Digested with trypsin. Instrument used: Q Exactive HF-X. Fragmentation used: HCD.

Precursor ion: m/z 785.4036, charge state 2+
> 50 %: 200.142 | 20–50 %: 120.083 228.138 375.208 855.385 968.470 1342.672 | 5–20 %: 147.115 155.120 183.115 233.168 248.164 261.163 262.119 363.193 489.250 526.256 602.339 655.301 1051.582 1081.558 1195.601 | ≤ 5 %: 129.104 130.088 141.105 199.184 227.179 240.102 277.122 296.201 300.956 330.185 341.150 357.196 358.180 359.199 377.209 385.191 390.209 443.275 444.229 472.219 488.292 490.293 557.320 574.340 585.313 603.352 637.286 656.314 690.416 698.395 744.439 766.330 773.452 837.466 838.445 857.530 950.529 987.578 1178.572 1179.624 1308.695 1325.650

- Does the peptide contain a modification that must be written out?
  No modification to report.

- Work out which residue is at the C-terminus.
  Lysine, i.e. K.

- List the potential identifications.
  NIFNLLAEEYTDK
How sure: confident, 99%
Could also be: n/a

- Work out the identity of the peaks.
  - 200.142: a2
- 228.138: b2
- 968.470: y8
- 855.385: y7
- 1342.672: y11
- 120.083: Imm-F
- 375.208: b3
- 233.168: int IF-CO
- 1195.601: y10
- 1081.558: y9
- 526.256: y4
- 261.163: int IF
- 602.339: b5
- 655.301: y5
- 363.193: y3
- 489.250: b4
- 147.115: y1
- 585.313: b5-NH3
- 199.184: int LL-CO
- 129.104: y1-H2O
- 1325.650: y11-NH3
- 357.196: b3-H2O
- 488.292: int IFNL
- 766.330: y6-H2O
- 358.180: b3-NH3
- 227.179: int LL
- 637.286: y5-H2O
- 698.395: b6-NH3
- 574.340: a5
- 130.088: y1-NH3
- 1178.572: y10-NH3

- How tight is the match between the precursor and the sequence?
  Against the calculated m/z of 785.3934, the error is +13.0 ppm.

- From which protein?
  Uncharacterized protein (BTBSAS_10055, A0A1D2KV13, Brochothrix thermosphacta), residues 19 to 31.

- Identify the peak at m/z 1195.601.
  The ion y10 accounts for m/z 1195.601: the last 10 residues (NLLAEEYTDK), charge 1+.